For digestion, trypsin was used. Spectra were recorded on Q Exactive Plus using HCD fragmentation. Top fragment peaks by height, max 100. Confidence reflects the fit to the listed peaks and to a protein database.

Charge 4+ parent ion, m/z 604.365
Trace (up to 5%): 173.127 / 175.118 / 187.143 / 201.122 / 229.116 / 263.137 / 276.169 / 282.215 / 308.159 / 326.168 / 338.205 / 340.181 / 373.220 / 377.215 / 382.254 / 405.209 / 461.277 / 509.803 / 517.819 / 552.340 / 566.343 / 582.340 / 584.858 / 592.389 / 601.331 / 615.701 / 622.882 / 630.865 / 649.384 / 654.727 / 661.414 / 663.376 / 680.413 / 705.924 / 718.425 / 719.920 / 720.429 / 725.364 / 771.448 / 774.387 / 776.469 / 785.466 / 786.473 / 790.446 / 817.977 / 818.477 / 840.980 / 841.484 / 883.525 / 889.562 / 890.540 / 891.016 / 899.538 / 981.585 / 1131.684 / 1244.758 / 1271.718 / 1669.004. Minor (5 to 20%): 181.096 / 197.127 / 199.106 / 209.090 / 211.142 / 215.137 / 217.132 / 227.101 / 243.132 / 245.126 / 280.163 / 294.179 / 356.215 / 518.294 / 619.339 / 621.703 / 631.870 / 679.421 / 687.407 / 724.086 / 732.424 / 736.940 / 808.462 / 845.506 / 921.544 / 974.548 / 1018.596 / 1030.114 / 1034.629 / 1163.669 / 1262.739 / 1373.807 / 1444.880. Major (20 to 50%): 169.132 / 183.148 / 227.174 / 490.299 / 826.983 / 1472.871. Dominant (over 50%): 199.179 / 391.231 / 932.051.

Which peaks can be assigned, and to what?
int PV-CO at 169.132, int SI-CO at 173.127, int PI-CO at 183.148, int PV at 197.127, int EP-CO at 199.106, a2 at 199.179, int SI at 201.122, int EP-H2O at 209.090, int PI at 211.142, int IE-CO at 215.137, int PF-CO at 217.132, int EP at 227.101, b2 at 227.174, int EV at 229.116, int IE at 243.132, int PF at 245.126, y2-H2O at 276.169, y2 at 294.179, int EPV-H2O at 308.159, int EPV at 326.168, b3-H2O at 338.205, int IEP at 340.181, b3 at 356.215, y3-H2O at 373.220, int PRK at 382.254, y3 at 391.231, y4 at 490.299, b5 at 552.340, int PIPRK at 592.389, y5-H2O at 601.331, y5 at 619.339, y16+++ at 621.703, b6 at 649.384, y17+++ at 654.727, int PRKPSI at 679.421, y6 at 732.424, b14++ at 785.466, y14-H2O++ at 817.977, y14-NH3++ at 818.477, y14++ at 826.983, y7 at 845.506, y15++ at 883.525, y16++ at 932.051, y8 at 974.548, y17++ at 981.585, y18++ at 1030.114, y11 at 1271.718

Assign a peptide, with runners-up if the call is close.
#1 LIEPVPIPRKPSIELLEVPFK - 0.99

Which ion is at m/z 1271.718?
The peak at m/z 1271.718 is y11: the last 11 residues (PSIELLEVPFK), charge 1+.

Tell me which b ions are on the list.
b2, b3, b5, b6 and b14.